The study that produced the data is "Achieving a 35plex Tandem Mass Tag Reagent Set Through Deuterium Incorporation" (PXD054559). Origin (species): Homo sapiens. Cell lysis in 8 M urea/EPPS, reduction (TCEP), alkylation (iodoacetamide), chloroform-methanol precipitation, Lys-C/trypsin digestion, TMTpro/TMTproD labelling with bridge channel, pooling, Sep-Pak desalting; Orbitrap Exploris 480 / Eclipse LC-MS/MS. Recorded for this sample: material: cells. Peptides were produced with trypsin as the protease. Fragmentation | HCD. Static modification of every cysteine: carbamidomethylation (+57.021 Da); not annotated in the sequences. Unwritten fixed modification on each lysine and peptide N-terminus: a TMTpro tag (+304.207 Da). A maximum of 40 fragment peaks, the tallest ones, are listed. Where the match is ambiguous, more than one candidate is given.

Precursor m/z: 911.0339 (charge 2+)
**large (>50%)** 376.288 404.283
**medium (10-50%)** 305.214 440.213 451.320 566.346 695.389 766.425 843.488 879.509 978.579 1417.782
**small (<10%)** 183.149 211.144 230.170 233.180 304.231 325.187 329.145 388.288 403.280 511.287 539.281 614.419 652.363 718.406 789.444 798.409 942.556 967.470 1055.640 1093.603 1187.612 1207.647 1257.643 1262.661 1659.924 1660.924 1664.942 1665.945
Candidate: VPINDVLAEDK
Probability correct: 0.99
Theoretical neutral mass: 1820.0541 Da | Error: -0.4 ppm | Intensity explained: 85% | Bonds covered: 9 of 10 | Species: Homo sapiens | Measured neutral mass: 1820.053 Da | Residues whose order the peaks leave open: P2-I3
Ions assigned:
ion	m/z
internal-PI-28	183.149
internal-PI	211.144
cleaved tag	305.214
internal-PIN	325.187
internal-NDV	329.145
a1	376.288
b1	404.283
internal-PIND	440.213
y1	451.320
internal-PINDV	539.281
y2	566.346
b3	614.419
internal-PINDVL	652.363
y3	695.389
y4	766.425
b5	843.488
y5	879.509
b6	942.556
y6	978.579
b7	1055.640
y7	1093.603
y8	1207.647
y10	1417.782